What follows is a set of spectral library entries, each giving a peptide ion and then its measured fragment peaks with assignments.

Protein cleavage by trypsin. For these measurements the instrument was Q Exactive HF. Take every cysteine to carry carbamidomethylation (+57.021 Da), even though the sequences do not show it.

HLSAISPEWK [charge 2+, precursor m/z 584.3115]
- 223.1547 ... 999 "a2"
- 251.1495 ... 866 "b2"
- 917.4701 ... 562 "y8"
- 333.1908 ... 490 "y2"
- 559.2845 ... 434 "y4"
- 159.0912 ... 345 "imm. W"
- 646.3167 ... 265 "y5"
- 178.1333 ... 199
- 1030.5748 ... 158
- 227.1026 ... 144 "int PE"
- 409.2180 ... 135 "b4"
- 522.3021 ... 132 "b5"
- 609.3339 ... 130 "b6"
- 288.1693 ... 113
- 835.4292 ... 112 "b8"
- 591.3252 ... 105 "b6-H2O"
- 290.1610 ... 100
- 413.1817 ... 95 "int PEW"
- 338.1817 ... 92 "b3"
- 314.1333 ... 90 "int SPE"
- 316.1650 ... 82 "y2-NH3"
- 1031.5580 ... 80
- 830.4338 ... 51 "y7"
- 359.1896 ... 50 "int SAIS"
- 298.1534 ... 49
- 206.1286 ... 46
- 262.1373 ... 41
- 817.4219 ... 36 "b8-H2O"
- 628.3148 ... 35
- 899.4584 ... 34 "y8-H2O"
- 492.8630 ... 33
- 315.1805 ... 33 "y2-H2O"
- 759.3996 ... 32 "y6"
- 500.2107 ... 32 "int SPEW"
- 288.2011 ... 31
- 575.3058 ... 30 "precursor-H2O++"
- 391.2061 ... 29 "b4-H2O"
- 541.2811 ... 28
- 185.0919 ... 28 "int SP"
- 472.2209 ... 27
- 302.1603 ... 25
- 385.1842 ... 25
- 201.1218 ... 25 "int LS"
- 175.1190 ... 24
- 170.0590 ... 24
- 254.1481 ... 23 "int LSA-H2O"
- 272.1599 ... 22 "int LSA"
- 270.1591 ... 22
- 199.1072 ... 19 "int PE-CO"
- 198.0870 ... 19
- 173.1281 ... 17 "int LS-CO"
Assignment confidence: very high

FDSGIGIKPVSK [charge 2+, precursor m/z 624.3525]
- 728.4622 ... 999 "y7"
- 430.2651 ... 949 "y4"
- 234.1437 ... 419 "y2"
- 558.3605 ... 392 "y5"
- 263.1018 ... 379 "b2"
- 235.1075 ... 343 "a2"
- 407.1550 ... 320 "b4"
- 985.6027 ... 172 "y10"
- 729.4748 ... 172
- 389.1449 ... 127 "b4-H2O"
- 493.3057 ... 126 "y10++"
- 492.2439 ... 125
- 428.2436 ... 124
- 361.1493 ... 122
- 1234.8232 ... 122
- 748.9858 ... 112
- 551.8281 ... 103
- 550.8104 ... 101 "y11++"
- 584.4673 ... 101
- 456.2200 ... 97
- 284.1591 ... 95 "int PVS"
- 217.0976 ... 95
- 197.1282 ... 86 "int PV"
- 258.1432 ... 81 "int SGI"
- 169.1337 ... 79 "int PV-CO"
- 216.1338 ... 75 "y2-H2O"
- 171.1117 ... 68 "int GI"
Assignment confidence: very high